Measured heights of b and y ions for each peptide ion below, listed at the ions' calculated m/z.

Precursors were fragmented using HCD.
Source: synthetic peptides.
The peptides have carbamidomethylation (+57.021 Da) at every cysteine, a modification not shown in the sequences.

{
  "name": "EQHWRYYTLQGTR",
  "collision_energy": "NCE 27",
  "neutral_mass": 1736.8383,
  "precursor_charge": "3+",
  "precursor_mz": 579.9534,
  "mzs": [175.1190,231.1270,258.1085,276.1666,287.6690,333.1881,338.1928,369.1775,395.1674,450.7092,461.2467,532.2408,579.3067,581.2466,582.7647,639.3067,672.3464,675.3784,703.3360,731.8467,737.3478,740.8759,782.3706,804.9052,838.4418,900.4111,1001.5051,1063.4745,1164.5221,1277.6062],
  "intensities": [70,14,79,18,36,223,13,45,143,57,350,88,403,23,87,56,986,359,28,17,14,999,9,25,75,17,49,15,19,9],
  "label": ["y1","y4++","b2","y2","y5++","y3","y6++","b5++","b3","b6++","y4","b7++","y9++","b4","b8++","b9++","y10++","y6","b10++","b11++","b5","y11++","b12++","y12++","y7","b6","y8","b7","b8","b9"]
}

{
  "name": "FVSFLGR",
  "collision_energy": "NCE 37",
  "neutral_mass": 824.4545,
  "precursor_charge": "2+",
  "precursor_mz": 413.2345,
  "mzs": [175.1190,232.1404,247.1441,334.1761,345.2245,492.2929,579.3250,678.3933],
  "intensities": [347,109,71,20,146,117,999,117],
  "label": ["y1","y2","b2","b3","y3","y4","y5","y6"]
}

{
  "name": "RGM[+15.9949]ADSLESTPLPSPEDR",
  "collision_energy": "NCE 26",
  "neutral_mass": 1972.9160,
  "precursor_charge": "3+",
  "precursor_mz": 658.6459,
  "mzs": [258.6243,290.1459,317.6343,350.6667,374.1763,407.2087,438.6976,455.7351,482.2137,506.2589,516.2413,547.2293,581.2639,603.2733,634.2614,637.8059,700.3260,747.3454,813.4101,876.3880,900.4094,910.4629,963.4200,1011.5106,1064.4677,1098.5426,1274.6045],
  "intensities": [11,29,26,311,70,22,158,274,43,38,83,38,12,42,111,18,986,222,77,247,8,999,83,25,399,39,63],
  "label": ["y4++","y2","b6++","y6++","b7++","y7++","b8++","y8++","b9++","y9++","y4","b5","b11++","y5","b6","b12++","y6","b7","y7","b8","b17++","y8","b9","y9","b10","y10","b12"]
}

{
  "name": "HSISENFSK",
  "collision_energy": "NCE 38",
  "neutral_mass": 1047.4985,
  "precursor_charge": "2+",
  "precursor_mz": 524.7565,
  "mzs": [147.1128,225.0982,234.1448,338.1823,381.2133,495.2562,554.2569,668.2998,711.3308,824.4149,911.4469],
  "intensities": [999,674,445,106,168,133,154,395,316,200,352],
  "label": ["y1","b2","y2","b3","y3","y4","b5","b6","y6","y7","y8"]
}

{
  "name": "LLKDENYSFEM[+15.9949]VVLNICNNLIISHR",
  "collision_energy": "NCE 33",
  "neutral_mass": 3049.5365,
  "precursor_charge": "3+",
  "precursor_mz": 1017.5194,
  "mzs": [175.1190,227.1754,312.1779,399.2099,470.2973,512.2939,599.3399,625.3780,693.8159,738.4621,852.5050,876.4462,963.4782,966.5479,1110.5466,1126.5786,1239.6626,1353.7056,1466.7897,1565.8580],
  "intensities": [478,117,196,730,80,487,88,448,233,104,197,236,165,378,170,999,373,557,552,149],
  "label": ["y1","b2","y2","y3","b4","y4","b5","y5","b11++","y6","y7","b7","b8","y8","b9","y9","y10","y11","y12","y13"]
}

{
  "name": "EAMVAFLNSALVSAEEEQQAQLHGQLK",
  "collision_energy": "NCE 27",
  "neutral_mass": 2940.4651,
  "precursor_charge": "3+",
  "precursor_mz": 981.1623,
  "mzs": [147.1128,201.0870,332.1275,431.1959,445.2769,502.2330,582.3358,848.4185,876.4284,894.5156,897.9527,954.4947,990.0132,1033.5293,1090.5508,1147.0928,1147.5817,1220.6270,1256.1455,1279.6753,1305.6797,1695.8297],
  "intensities": [203,512,783,343,274,269,189,361,269,144,193,342,334,330,879,622,917,999,895,228,262,229],
  "label": ["y1","b2","b3","b4","y4","b5","y5","y15++","b8","y8","y16++","y17++","y18++","y19++","y20++","y21++","b11","y22++","y23++","y11","y24++","y15"]
}

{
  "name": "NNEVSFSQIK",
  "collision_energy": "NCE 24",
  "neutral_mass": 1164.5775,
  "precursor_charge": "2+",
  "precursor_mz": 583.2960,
  "mzs": [147.1128,229.0931,260.1969,358.1357,388.2554,404.7318,457.2041,469.2531,475.2875,544.2361,622.3559,709.3879,778.3366,808.4564,906.3952,937.4989,1019.4792,1051.5419],
  "intensities": [73,424,49,467,37,3,156,4,147,19,177,999,3,610,4,369,13,12],
  "label": ["y1","b2","y2","b3","y3","y7++","b4","y8++","y4","b5","y5","y6","b7","y7","b8","y8","b9","y9"]
}

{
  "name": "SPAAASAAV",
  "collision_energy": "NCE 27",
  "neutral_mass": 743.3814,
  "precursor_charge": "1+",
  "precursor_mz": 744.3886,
  "mzs": [185.0921,189.1234,256.1292,260.1605,327.1663,347.1925,398.2034,418.2296,485.2354,489.2667,556.2725,560.3038,627.3097,657.3566],
  "intensities": [71,43,279,22,600,26,999,59,423,52,597,10,671,33],
  "label": ["b2","y2","b3","y3","b4","y4","b5","y5","b6","y6","b7","y7","b8","y8"]
}

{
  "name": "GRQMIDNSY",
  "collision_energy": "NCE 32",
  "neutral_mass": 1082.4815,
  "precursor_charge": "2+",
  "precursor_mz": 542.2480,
  "mzs": [182.0812,214.1299,269.1132,293.6601,342.1884,351.1736,383.1561,408.1951,451.7111,473.2289,586.3130,701.3399,815.3829,902.4149],
  "intensities": [833,103,485,10,121,15,21,19,136,471,720,999,729,364],
  "label": ["y1","b2","y2","b5++","b3","b6++","y3","b7++","b8++","b4","b5","b6","b7","b8"]
}

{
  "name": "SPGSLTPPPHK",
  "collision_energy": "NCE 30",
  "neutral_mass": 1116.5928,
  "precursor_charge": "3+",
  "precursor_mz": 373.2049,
  "mzs": [147.1128,185.0921,242.1135,284.1717,288.1686,329.1456,381.2245,442.2296,478.2773,575.3300],
  "intensities": [893,219,255,365,425,320,707,246,999,885],
  "label": ["y1","b2","b3","y2","y5++","b4","y3","b5","y4","y5"]
}

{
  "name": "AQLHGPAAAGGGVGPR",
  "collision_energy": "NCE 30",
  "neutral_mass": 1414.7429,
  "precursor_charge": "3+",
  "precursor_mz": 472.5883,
  "mzs": [175.1190,200.1030,214.6344,243.1452,271.6559,272.1717,329.1932,335.6852,338.1823,373.7008,409.2194,428.2616,450.2459,466.2408,485.2831,507.2674,542.3045,599.3260,604.3202,621.3229,670.3631,675.3573,741.4002,746.3944,817.4315],
  "intensities": [286,92,63,118,31,100,711,43,58,75,42,108,74,41,268,119,432,999,76,53,252,260,52,430,95],
  "label": ["y1","b2","y4++","y5++","y6++","y2","y3","y8++","b7++","b8++","b9++","y4","b4","b11++","y5","b5","y6","y7","b6","b15++","y8","b7","y9","b8","b9"]
}

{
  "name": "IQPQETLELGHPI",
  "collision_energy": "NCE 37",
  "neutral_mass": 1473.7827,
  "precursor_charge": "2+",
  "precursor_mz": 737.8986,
  "mzs": [229.1547,242.1499,366.2136,423.2350,536.3191,617.3273,778.4457,879.4935,1008.5360,1136.5946,1233.6473],
  "intensities": [999,301,174,121,140,102,93,159,201,84,237],
  "label": ["y2","b2","y3","y4","y5","y11++","y7","y8","y9","y10","y11"]
}